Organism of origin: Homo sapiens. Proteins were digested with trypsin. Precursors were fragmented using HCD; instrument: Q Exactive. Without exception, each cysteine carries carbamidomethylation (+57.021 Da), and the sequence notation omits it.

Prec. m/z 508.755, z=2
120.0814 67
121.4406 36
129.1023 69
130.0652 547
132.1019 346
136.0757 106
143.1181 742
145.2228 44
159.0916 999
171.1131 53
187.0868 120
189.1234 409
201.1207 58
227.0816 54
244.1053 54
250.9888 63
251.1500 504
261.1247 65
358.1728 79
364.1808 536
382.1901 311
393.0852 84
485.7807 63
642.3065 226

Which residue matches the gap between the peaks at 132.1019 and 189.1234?
Delta = 57.0215; match: glycine (G) (residue mass 57.0215).

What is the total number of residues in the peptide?
8 residues long.

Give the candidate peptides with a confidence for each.
HLMPYWGI
Assignment confidence: 0.99

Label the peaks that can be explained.
132.1019  y(1)
189.1234  y(2)
251.1500  b(2)
382.1901  b(3)
642.3065  b(5)
171.1131  y(2)-H2O
364.1808  b(3)-H2O
261.1247  internal-PY
136.0757  imm(Y)
159.0916  imm(W)